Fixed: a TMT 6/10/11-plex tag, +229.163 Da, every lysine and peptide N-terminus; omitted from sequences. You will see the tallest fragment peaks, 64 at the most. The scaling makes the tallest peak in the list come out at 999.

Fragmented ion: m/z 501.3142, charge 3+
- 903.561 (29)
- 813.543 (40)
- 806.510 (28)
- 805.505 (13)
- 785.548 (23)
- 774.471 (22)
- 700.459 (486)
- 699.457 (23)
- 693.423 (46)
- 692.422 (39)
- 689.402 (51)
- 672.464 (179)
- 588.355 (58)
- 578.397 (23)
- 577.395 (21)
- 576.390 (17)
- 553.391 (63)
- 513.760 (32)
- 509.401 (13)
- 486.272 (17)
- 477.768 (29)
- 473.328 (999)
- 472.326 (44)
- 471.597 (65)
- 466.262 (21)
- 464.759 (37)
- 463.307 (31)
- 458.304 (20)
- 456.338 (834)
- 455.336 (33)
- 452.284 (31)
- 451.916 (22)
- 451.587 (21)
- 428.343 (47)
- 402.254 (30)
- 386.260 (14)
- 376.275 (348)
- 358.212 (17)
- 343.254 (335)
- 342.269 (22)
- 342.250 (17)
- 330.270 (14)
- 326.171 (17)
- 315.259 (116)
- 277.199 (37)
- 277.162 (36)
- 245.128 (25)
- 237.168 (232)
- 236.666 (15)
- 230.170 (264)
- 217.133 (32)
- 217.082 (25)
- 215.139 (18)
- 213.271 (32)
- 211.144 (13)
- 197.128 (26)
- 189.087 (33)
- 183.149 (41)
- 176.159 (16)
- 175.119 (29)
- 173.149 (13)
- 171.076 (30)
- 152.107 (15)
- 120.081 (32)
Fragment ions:
ion	m/z
y1	376.275
y2	473.328
y2^2	237.168
y3	588.355
y4	689.402
b1	343.254
b2	456.338
b3	553.391
b4	700.459
b5	813.543
a1	315.259
a2	428.343
a4	672.464
a5	785.548
int IP-CO	183.149
int TD-CO	189.087
int LT-H2O	197.128
int IP	211.144
int LT	215.139
int TD	217.082
int PF-CO	217.133
int PF	245.128
int IPF	358.212
imm F	120.081
cleaved tag	230.170
ID: IIPFLTDPK [very strong]
Modifications: only the fixed ones
Calculated monoisotopic mass: 1500.9321 Da
Error: -7.6 ppm
From protein: Epoxide hydrolase 1 (EPHX1, A0A9L0TSG4)
Position in protein: 263-271
Precursor neutral mass: 1500.921 Da
Order not fixed by the main ion series: none

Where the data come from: The sample material stems from Equus caballus. Conditions of this sample: strain: Warmblood; material: gluteus medius muscle; mixed groups: myofibrillar myopathy and control horses in one TMT10 set; extract: RIPA buffer protein extract, tryptic peptides. Proteins were proteolysed with trypsin. Instrument: Q Exactive HF.